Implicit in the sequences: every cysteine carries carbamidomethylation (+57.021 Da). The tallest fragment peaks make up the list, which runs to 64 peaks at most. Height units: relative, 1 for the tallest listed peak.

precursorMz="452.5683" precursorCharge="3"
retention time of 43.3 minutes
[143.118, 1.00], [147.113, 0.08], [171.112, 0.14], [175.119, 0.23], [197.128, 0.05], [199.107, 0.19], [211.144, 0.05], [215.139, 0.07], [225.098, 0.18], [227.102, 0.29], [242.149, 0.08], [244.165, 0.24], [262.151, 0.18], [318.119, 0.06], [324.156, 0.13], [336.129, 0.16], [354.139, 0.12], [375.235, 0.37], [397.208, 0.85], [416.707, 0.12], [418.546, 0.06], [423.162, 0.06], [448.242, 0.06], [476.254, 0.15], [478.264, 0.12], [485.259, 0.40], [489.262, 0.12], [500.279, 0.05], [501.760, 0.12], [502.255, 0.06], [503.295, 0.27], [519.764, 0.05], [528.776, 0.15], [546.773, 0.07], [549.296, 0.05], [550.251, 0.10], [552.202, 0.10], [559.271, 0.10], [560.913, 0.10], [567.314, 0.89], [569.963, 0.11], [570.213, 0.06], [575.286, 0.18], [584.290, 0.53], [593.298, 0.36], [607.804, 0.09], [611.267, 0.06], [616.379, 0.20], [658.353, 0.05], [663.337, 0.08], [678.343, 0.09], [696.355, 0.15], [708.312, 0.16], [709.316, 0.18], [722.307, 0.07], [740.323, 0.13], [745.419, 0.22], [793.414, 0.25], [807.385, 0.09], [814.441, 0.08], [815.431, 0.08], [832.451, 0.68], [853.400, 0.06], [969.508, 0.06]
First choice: GIESHSELQISR (0.99)
Modified residues: none
Molecular formula: C56H94N18O21
Calculated mass: 1354.6841 Da
Mass error: -0.8 ppm
Protein's organism: Homo sapiens
What each peak is:
a2	143.118
b2	171.112
y1	175.119
internal-SH	225.098
internal-LQ	242.149
y2	262.151
internal-ESH-18	336.129
internal-ESH	354.139
y3	375.235
y8-18^2+	476.254
y8^2+	485.259
y4	503.295
y9-18^2+	519.764
y9^2+	528.776
y10-18^2+	584.290
y10^2+	593.298
y5	616.379
b7-18	722.307
b7	740.323
y6	745.419
y7-18	814.441
y7-17	815.431
y7	832.451
b8	853.400
y8	969.508

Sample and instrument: This one is from Homo sapiens. Conditions of this sample: strain: NB4; material: cells; medium: RPMI-1640; method: label-free nanoLC-MS/MS, Q Exactive, Top10 HCD. Fragmentation method: HCD.